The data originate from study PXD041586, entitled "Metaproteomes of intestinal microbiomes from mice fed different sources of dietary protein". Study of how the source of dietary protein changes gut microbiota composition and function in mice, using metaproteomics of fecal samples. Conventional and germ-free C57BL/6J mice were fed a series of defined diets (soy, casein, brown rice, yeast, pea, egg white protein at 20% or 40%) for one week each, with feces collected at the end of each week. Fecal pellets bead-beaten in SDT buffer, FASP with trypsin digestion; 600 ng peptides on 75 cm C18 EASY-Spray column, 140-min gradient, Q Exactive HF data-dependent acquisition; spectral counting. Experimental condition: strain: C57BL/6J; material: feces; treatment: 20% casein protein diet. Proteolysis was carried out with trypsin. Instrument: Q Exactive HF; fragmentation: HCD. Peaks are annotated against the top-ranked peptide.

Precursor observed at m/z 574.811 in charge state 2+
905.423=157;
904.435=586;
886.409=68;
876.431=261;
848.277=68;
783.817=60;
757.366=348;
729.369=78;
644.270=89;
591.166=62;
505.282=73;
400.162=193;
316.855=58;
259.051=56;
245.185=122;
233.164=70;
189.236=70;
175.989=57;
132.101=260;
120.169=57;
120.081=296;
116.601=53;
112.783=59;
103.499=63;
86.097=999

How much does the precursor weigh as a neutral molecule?
By the relation M = (m/z − 1.00728) × 2, M is 1147.607 Da.

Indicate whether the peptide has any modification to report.
No reportable modification.

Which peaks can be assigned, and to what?
132.101 = y1, 245.185 = y2, 400.162 = b3, 757.366 = b6, 904.435 = b7, 729.369 = a6, 505.282 = internal PFLF, 86.097 = Imm-L/I, 120.081 = Imm-F

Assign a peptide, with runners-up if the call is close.
- FDHPFLFII	99%